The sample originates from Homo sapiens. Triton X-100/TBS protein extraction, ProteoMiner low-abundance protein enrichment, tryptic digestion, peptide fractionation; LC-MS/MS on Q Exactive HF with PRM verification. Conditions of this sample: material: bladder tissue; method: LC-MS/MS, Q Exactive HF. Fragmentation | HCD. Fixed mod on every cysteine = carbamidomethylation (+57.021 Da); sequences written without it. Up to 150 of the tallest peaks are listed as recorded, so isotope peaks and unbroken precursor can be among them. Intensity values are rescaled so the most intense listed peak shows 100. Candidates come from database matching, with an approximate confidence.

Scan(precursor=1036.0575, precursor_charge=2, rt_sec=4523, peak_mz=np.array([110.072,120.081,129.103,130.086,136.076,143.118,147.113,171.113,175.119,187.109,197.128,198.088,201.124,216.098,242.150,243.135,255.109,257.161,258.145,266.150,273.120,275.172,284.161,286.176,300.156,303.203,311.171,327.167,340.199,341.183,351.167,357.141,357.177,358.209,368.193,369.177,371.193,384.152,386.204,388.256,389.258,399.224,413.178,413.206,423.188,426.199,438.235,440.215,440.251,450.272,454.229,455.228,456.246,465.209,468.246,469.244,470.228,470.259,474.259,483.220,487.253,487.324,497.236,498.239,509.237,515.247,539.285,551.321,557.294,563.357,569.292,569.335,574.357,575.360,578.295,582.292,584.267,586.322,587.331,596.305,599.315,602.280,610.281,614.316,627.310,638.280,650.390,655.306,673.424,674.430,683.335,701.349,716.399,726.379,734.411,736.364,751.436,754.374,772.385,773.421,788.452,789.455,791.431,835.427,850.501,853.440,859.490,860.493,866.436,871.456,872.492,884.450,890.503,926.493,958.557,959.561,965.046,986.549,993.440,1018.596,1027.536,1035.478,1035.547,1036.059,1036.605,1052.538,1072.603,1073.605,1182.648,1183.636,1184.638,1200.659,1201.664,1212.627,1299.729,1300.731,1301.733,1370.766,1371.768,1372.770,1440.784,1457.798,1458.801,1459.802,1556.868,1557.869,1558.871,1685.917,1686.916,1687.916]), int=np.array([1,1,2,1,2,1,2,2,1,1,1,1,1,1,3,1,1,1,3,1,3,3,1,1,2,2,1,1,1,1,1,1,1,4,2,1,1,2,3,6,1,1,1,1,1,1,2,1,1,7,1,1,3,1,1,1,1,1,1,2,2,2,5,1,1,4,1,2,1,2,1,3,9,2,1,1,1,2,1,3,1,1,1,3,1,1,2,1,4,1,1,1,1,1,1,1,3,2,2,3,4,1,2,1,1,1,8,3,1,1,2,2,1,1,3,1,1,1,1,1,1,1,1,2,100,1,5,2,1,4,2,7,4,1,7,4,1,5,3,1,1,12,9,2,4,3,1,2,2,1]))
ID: GSAGLEVSAVQNVADVSVLQK (very high, 99%)
Modifications: none
Formula: C88H151N25O32
Theoretical neutral mass: 2070.0957 Da
Error: +2.3 ppm
Share of listed intensity explained: 52%
From protein: Cytoplasmic dynein 1 heavy chain 1 (DYNC1H1, Q14204)
Precursor neutral mass: 2070.100 Da
Peak assignments: y1-H2O = 129.103, y1-NH3 = 130.086, int. GL-CO = 143.118, y1 = 147.113, int. GL = 171.113, int. VS = 187.109, b3-H2O = 198.088, b3 = 216.098, int. LQ = 242.150, int. LE = 243.135, b4-H2O = 255.109, y2-H2O = 257.161, y2-NH3 = 258.145, b4 = 273.120, y2 = 275.172, int. VSV = 286.176, int. GLE = 300.156, a5 = 358.209, b5-H2O = 368.193, int. AGLE = 371.193, b5 = 386.204, y3 = 388.256, y3 iso1 = 389.258, int. GLEV = 399.224, a6 = 487.253, y4 = 487.324, b6-H2O = 497.236, b6-H2O iso1 = 498.239, b6 = 515.247, y5 = 574.357, y5 iso1 = 575.360, a7 = 586.322, a7 iso1 = 587.331, b7-H2O = 596.305, b7 = 614.316, y6 = 673.424, y6 iso1 = 674.430, b8-H2O = 683.335, b8 = 701.349, b9-H2O = 754.374, b9 = 772.385, y7 = 788.452, y7 iso1 = 789.455, b10-H2O = 853.440, y8 = 859.490, y8 iso1 = 860.493, b10 = 871.456, y9 = 958.557, y9 iso1 = 959.561, precursor-NH3++ = 1027.536, precursor++ = 1036.059, y10 = 1072.603, y10 iso1 = 1073.605, y11-H2O = 1182.648, y11-NH3 = 1183.636, y11-NH3 iso1 = 1184.638, y11 = 1200.659, y11 iso1 = 1201.664, b13 = 1212.627, y12 = 1299.729, y12 iso1 = 1300.731, y12 iso2 = 1301.733, y13 = 1370.766, y13 iso1 = 1371.768, y13 iso2 = 1372.770, y14-NH3 = 1440.784, y14 = 1457.798, y14 iso1 = 1458.801, y14 iso2 = 1459.802, y15 = 1556.868, y15 iso1 = 1557.869, y15 iso2 = 1558.871, y16 = 1685.917, y16 iso1 = 1686.916, y16 iso2 = 1687.916